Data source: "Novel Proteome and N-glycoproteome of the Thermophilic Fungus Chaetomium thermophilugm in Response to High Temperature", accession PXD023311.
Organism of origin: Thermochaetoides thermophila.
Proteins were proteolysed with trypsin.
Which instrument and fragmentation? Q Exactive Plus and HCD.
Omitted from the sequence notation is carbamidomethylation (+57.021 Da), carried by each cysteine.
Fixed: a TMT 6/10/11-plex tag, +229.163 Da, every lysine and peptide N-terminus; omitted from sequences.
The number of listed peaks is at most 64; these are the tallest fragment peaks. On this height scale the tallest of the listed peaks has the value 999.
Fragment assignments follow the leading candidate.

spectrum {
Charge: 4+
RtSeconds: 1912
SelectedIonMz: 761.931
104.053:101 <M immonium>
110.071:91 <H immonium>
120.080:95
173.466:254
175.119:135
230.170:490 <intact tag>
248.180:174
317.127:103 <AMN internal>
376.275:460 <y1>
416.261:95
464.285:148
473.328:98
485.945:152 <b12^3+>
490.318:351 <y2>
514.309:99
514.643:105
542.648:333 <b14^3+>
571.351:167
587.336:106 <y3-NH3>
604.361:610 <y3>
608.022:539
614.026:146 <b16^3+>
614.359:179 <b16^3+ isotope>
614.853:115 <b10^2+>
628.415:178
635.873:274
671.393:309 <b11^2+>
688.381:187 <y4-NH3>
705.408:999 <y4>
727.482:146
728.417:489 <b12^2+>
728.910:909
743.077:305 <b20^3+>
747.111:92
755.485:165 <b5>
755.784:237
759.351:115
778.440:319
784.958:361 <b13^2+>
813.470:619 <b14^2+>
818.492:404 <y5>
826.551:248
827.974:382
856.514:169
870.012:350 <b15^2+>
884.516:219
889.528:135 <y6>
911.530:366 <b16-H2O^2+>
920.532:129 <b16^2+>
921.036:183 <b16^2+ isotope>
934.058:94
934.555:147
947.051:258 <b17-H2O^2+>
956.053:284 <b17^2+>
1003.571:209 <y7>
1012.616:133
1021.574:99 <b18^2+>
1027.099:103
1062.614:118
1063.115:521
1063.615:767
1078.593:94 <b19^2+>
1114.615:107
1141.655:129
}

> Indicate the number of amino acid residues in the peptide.
25 residues.

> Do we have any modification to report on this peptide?
No modifications to list.

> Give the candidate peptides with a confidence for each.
{"ILAIDHAAHGLNIGLTAMNALTNNK": 0.99}

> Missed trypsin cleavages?
There are none.

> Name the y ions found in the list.
y1, y2, y3, y4, y5, y6 and y7.